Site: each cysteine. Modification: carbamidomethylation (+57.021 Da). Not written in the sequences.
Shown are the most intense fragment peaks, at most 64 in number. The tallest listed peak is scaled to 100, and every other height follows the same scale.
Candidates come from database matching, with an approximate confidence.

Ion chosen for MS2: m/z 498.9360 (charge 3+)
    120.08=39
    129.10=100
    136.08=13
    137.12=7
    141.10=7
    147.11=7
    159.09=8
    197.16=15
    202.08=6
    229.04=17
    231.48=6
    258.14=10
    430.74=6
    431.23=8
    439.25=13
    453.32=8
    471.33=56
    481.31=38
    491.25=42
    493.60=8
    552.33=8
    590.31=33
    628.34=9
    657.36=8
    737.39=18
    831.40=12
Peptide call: KVKWDTFVSQEK
ID confidence: highly likely
Modified residues: none; Formula: C69H107N17O20; Calculated mass: 1493.7878 Da; Explained intensity: 51%; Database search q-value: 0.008; Organism: Homo sapiens; Observed mass: 1493.786 Da
Marked peaks: 120.08 immonium F, 129.10 y1-H2O, 147.11 y1, 159.09 immonium W, 258.14 y2-H2O, 491.25 y4, 590.31 y5, 737.39 y6

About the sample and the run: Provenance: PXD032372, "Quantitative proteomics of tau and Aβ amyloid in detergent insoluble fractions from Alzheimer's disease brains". The biological source of the sample is Homo sapiens. Conditions of this sample: material: frontal cortex; clinical group: Alzheimer's disease. Protease: Lys-N. The spectra come from Orbitrap Eclipse, and fragmentation was by HCD.